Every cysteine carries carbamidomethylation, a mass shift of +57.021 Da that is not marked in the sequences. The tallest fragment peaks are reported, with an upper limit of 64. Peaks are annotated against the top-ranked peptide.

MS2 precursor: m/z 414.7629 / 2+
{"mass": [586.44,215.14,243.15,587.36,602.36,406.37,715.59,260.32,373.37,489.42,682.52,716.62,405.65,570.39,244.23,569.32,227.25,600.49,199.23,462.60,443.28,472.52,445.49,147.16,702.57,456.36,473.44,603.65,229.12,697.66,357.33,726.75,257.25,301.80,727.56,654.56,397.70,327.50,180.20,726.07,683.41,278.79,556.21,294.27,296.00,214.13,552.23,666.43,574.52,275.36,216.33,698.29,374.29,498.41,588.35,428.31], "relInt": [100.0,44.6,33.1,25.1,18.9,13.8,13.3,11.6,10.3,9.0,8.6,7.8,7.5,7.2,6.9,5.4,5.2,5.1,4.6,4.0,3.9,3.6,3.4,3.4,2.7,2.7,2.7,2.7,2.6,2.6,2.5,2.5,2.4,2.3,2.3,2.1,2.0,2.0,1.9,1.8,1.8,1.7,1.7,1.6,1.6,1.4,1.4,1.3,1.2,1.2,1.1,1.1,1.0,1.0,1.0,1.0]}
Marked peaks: 147.16 y1 +K, 260.32 y2 +L, 373.37 y3 +L, 472.52 y4 +V, 586.44 y5 +N, 715.59 y6 +E, 243.15 b2 +LE, 357.33 b3 +N, 456.36 b4 +V, 569.32 b5 +L, 682.52 b6 +L, 215.14 a2, 374.29 y3+i, 587.36 y5+i, 683.41 b6+i, 716.62 y6+i
Leading candidate: LENVLLK
Probability: 0.98
Calculated monoisotopic mass: 827.5117 Da; Precursor mass error: -0.5 ppm; Cleavages seen: 6 of 6; Measured neutral mass: 827.511 Da

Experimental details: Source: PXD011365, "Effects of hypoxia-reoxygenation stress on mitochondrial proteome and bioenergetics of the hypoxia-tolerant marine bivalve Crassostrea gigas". The sample is from Magallana gigas. Recorded for this sample: material: gill mitochondria; extract: phosphoprotein-enriched mitochondrial proteins. Digested with trypsin. Expect fragment mass errors of up to 0.5 m/z.